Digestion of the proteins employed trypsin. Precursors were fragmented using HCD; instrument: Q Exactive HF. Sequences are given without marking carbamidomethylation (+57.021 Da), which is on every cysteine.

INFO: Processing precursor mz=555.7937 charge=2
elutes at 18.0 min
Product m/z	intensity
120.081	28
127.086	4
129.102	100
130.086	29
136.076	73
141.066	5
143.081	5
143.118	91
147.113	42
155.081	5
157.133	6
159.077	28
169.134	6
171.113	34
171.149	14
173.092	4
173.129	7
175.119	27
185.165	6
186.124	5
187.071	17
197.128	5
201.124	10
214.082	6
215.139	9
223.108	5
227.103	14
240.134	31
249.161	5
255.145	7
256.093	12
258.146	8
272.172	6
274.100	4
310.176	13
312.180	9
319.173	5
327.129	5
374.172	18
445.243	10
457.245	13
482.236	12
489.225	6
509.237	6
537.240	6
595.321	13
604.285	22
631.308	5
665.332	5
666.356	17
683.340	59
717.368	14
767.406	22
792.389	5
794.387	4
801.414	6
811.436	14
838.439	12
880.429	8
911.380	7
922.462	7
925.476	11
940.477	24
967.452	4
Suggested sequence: AVEKPEFYK
Conf.: 0.99
Mods: none; Chemical formula: C53H79N11O15; Mass error: -2.6 ppm; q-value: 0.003; Termini: one end was not made by the enzyme
Assignments: 120.081 (F immonium), 129.102 (y1-H2O), 130.086 (y1-NH3), 136.076 (Y immonium), 143.118 (a2), 147.113 (y1), 171.113 (b2), 227.103 (internal-PE), 240.134 (internal-EK-H2O), 258.146 (internal-EK), 310.176 (y2), 374.172 (internal-PEF), 457.245 (y3), 665.332 (y5-H2O), 683.340 (y5), 801.414 (b7), 811.436 (y6), 922.462 (y7-H2O), 940.477 (y7)